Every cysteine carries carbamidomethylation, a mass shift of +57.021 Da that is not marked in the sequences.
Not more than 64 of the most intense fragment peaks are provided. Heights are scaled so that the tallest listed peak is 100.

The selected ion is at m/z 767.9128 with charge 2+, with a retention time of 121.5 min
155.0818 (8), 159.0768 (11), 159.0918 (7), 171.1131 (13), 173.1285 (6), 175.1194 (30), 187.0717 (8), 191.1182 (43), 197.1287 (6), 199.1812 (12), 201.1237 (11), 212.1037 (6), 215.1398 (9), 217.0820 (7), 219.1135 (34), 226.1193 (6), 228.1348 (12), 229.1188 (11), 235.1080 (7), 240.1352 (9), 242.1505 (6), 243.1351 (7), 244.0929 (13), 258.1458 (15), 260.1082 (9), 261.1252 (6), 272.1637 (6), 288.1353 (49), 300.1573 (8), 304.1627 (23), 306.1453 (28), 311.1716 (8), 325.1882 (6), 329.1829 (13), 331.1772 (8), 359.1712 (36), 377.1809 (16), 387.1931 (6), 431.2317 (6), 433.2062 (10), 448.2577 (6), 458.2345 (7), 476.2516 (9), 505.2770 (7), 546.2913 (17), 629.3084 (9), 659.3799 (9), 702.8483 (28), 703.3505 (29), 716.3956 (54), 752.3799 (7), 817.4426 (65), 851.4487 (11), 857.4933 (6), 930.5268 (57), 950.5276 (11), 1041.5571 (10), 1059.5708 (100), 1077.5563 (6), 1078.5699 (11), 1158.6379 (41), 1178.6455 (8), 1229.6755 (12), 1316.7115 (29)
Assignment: AFSAVELTGIIEER
Assignment confidence: secure, 99%
Modified residues: none | Monoisotopic mass: 1533.8039 Da | Precursor mass error: +4.7 ppm | Share of listed intensity explained: 73% | Cleavages seen: 12 of 13 | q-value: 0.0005 | Order not fixed by the main ion series: A1-F2
Explained peaks: 1059.5708 -> y9; 817.4426 -> y7; 930.5268 -> y8; 716.3956 -> y6; 288.1353 -> b3-H2O; 191.1182 -> a2; 1158.6379 -> y10; 359.1712 -> b4-H2O; 219.1135 -> b2; 175.1194 -> y1; 1316.7115 -> y12; 306.1453 -> b3; 304.1627 -> y2; 546.2913 -> y4; 377.1809 -> b4; 258.1458 -> internal SAV; 171.1131 -> internal AV; 1229.6755 -> y11; 201.1237 -> internal VE-CO; 229.1188 -> internal VE; 159.0768 -> internal SA; 1041.5571 -> y9-H2O; 433.2062 -> y3; 659.3799 -> y5; 476.2516 -> b5; 215.1398 -> internal LT; 240.1352 -> internal SAV-H2O; 300.1573 -> internal AVE; 243.1351 -> internal EL; 235.1080 -> internal FS; 448.2577 -> a5; 197.1287 -> internal LT-H2O; 272.1637 -> internal LTG

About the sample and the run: Digestion was done with trypsin. Measured on Q Exactive.